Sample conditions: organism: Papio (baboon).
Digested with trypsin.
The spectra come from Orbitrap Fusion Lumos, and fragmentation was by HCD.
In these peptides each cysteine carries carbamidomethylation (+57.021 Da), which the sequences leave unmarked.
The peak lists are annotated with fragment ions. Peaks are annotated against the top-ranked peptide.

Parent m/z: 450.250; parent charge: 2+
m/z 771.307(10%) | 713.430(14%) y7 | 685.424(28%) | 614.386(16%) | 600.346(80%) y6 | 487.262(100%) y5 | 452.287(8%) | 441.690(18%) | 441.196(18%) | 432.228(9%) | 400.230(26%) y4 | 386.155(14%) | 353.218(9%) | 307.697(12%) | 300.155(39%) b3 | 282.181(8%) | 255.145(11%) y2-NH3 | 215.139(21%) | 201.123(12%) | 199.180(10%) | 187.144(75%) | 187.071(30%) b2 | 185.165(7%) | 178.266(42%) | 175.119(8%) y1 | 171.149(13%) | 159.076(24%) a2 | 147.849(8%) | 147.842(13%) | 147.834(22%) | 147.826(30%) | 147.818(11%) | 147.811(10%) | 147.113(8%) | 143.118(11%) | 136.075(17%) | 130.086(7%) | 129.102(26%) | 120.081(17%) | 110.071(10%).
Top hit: DALLSGAPR (95%)
Modified residues: none | Formula: C38H66N12O13 | Intensity explained: 39% | Cleavages seen: 5 of 8 | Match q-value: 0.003 | Protein match: Basigin (BSG, A0A8I5NL30) | Protein positions: 288-296 | Measured neutral mass: 898.485 Da | Cleavage: one end was not made by the enzyme | Stretches of unproven order: D1-A2, G6-P8